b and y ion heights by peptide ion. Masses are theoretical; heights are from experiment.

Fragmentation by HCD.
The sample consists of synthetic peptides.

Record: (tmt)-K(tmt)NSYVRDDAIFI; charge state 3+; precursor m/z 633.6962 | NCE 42
  (132.102 106) (y1)
  (279.170 188) (y2)
  (294.218 47) (b1++)
  (351.239 47) (b2++)
  (394.755 71) (b3++)
  (476.287 176) (b4++)
  (525.821 129) (b5++)
  (587.428 35) (b1)
  (603.872 59) (b6++)
  (661.385 94) (b7++)
  (718.899 1000) (b8++)
  (754.417 235) (b9++)
  (810.959 59) (b10++)
  (1050.635 12) (b5)
  (1436.790 35) (b8)

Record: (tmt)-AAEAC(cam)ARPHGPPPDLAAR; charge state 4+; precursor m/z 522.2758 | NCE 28
  (175.119 30) (y1)
  (317.193 40) (y3)
  (321.682 30) (y6++)
  (370.208 140) (y7++)
  (372.244 10) (b2)
  (398.540 90) (b9+++)
  (417.547 430) (b10+++)
  (418.735 170) (y8++)
  (430.277 100) (y4)
  (447.246 40) (y9++)
  (449.898 270) (b11+++)
  (480.250 50) (b7++)
  (482.249 20) (b12+++)
  (501.287 70) (b3)
  (528.777 30) (b8++)
  (529.272 40) (y15+++)
  (545.304 80) (y5)
  (552.942 120) (b14+++)
  (572.324 20) (b4)
  (590.637 20) (b15+++)
  (597.306 220) (b9++)
  (625.817 1000) (b10++)
  (642.357 410) (y6)
  (674.343 70) (b11++)
  (677.871 20) (y13++)
  (739.410 390) (y7)
  (757.886 10) (y14++)
  (828.909 10) (b14++)
  (836.462 20) (y8)

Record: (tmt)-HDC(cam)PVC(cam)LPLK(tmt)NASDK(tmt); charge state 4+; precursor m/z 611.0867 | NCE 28
  (321.647 210) (b3++)
  (367.229 20) (b1)
  (370.173 150) (b4++)
  (376.276 80) (y1)
  (419.708 290) (b5++)
  (444.275 250) (y8+++)
  (481.969 40) (y9+++)
  (482.256 40) (b2)
  (491.303 30) (y2)
  (499.723 350) (b6++)
  (556.265 50) (b7++)
  (560.840 80) (y6++)
  (578.335 70) (y3)
  (600.687 40) (y12+++)
  (617.382 50) (y7++)
  (622.004 10) (b12+++)
  (642.287 180) (b3)
  (649.372 20) (y4)
  (665.908 1000) (y8++)
  (722.450 130) (y9++)
  (763.415 30) (y5)
  (802.466 290) (y10++)
  (838.408 60) (b5)
  (852.000 20) (y11++)
  (900.526 20) (y12++)
  (998.439 20) (b6)
  (1111.523 20) (b7)

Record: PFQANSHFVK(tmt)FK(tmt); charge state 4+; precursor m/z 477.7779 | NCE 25
  (245.128 125) (b2)
  (376.276 188) (y1)
  (391.683 125) (b7++)
  (440.805 188) (y3++)
  (490.339 312) (y4++)
  (512.641 312) (y9+++)
  (555.328 688) (y10+++)
  (563.873 438) (y5++)
  (604.350 1000) (y11+++)
  (632.403 62) (y6++)
  (675.919 62) (y7++)
  (732.940 62) (y8++)
  (768.459 62) (y9++)

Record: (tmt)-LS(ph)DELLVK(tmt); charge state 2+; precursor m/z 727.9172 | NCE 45
  (343.254 440) (b1)
  (376.276 1000) (y1)
  (475.344 490) (y2)
  (588.428 270) (y3)
  (701.512 120) (y4)
  (754.322 60) (b4)
  (830.555 140) (y5)
  (945.582 70) (y6)

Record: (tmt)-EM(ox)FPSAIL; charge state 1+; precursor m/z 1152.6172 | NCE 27
  (359.213 220) (b1)
  (500.308 120) (y5)
  (506.248 310) (b2)
  (647.376 90) (y6)
  (653.317 890) (b3)
  (750.369 70) (b4)
  (794.412 50) (y7)
  (837.401 120) (b5)
  (908.439 600) (b6)
  (1021.523 1000) (b7)

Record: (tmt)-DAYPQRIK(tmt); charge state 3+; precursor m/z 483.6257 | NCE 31
  (345.197 210) (b1)
  (376.276 390) (y1)
  (416.234 250) (b2)
  (435.790 120) (y5++)
  (480.759 410) (b6++)
  (489.360 450) (y2)
  (517.321 60) (y6++)
  (537.301 50) (b7++)
  (552.840 810) (y7++)
  (579.298 1000) (b3)
  (804.409 90) (b5)
  (870.572 70) (y5)

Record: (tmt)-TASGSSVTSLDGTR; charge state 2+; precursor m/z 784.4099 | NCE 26
  (175.119 110) (y1)
  (331.218 130) (b1)
  (333.188 1000) (y3)
  (402.255 100) (b2)
  (448.215 20) (y4)
  (489.287 80) (b3)
  (546.308 20) (b4)
  (633.341 50) (b5)
  (648.331 20) (y6)
  (720.373 60) (b6)
  (749.379 40) (y7)
  (819.441 70) (b7)
  (848.447 20) (y8)
  (920.489 80) (b8)
  (935.479 30) (y9)
  (1007.521 30) (b9)
  (1022.511 20) (y10)
  (1079.533 80) (y11)
  (1120.605 50) (b10)
  (1166.565 100) (y12)
  (1235.632 720) (b11)
  (1237.602 120) (y13)

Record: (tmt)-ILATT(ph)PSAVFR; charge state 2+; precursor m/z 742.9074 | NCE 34
  (175.119 140) (y1)
  (322.187 50) (y2)
  (343.254 350) (b1)
  (421.256 60) (y3)
  (456.338 220) (b2)
  (492.293 50) (y4)
  (527.375 170) (b3)
  (628.423 70) (b4)
  (676.378 1000) (y6)
  (809.437 10) (b5)
  (1029.476 10) (y9)
  (1142.561 20) (y10)
  (1163.627 20) (b9)